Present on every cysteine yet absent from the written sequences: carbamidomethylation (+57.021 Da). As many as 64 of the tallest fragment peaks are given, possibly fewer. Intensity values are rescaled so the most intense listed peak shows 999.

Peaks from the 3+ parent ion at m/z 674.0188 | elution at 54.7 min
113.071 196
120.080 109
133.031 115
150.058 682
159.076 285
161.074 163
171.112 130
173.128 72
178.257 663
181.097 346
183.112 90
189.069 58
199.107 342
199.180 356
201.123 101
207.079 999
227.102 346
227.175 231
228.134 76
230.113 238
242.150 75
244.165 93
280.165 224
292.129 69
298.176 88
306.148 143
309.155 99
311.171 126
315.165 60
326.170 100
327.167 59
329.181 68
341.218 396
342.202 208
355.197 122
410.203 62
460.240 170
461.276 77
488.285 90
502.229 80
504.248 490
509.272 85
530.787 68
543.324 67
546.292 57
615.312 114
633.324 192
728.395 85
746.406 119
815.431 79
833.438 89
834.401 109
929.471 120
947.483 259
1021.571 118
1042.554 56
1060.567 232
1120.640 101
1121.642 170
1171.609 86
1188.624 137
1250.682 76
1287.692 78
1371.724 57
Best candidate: LLDFGSLSNLQVTQPTVGM (prob. 99%)
Modifications: none
Chemical formula: C89H146N22O29S
Calculated monoisotopic mass: 2019.0347 Da
Intensity explained: 70%
Backbone bonds with an ion: 14 of 18
Protein's organism: Homo sapiens
Residues whose order the peaks leave open: F4-G5, T13-Q14, P15-T16
Peaks accounted for: y1 = 150.058; y2 = 207.079; y3 = 306.148; y5 = 504.248; b2 = 227.175; b3 = 342.202; b5 = 546.292; b6 = 633.324; b7 = 746.406; b8 = 833.438; b9 = 947.483; b10 = 1060.567; b11 = 1188.624; b12 = 1287.692; y2-H2O = 189.069; b6-H2O = 615.312; b7-H2O = 728.395; b8-H2O = 815.431; b9-H2O = 929.471; b10-H2O = 1042.554; b13-NH3 = 1371.724; a2 = 199.180; PT-CO internal = 171.112; SL-CO internal = 173.128; PT-H2O internal = 181.097; SL-H2O internal = 183.112; PT internal = 199.107; SL internal = 201.123; NL internal = 228.134; TQ internal = 230.113; LQ internal = 242.150; PTV-H2O internal = 280.165; FGS internal = 292.129; PTV internal = 298.176; TQP-H2O internal = 309.155; QVT-H2O internal = 311.171; LSN internal = 315.165; TQP internal = 327.167; QVT internal = 329.181; LQV internal = 341.218; PTVG internal = 355.197; imm(F) = 120.080

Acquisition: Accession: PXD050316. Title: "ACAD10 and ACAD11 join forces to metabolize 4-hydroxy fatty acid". Source species: Homo sapiens. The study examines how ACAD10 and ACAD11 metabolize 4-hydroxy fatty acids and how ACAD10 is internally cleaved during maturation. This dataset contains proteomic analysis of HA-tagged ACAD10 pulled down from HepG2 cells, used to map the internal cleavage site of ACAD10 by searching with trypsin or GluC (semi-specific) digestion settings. Sample conditions: material: cell lysate affinity pull-down; extract: anti-HA pull-down. Digest: trypsin. For these measurements the instrument was Orbitrap Fusion Lumos and fragmentation was done by HCD.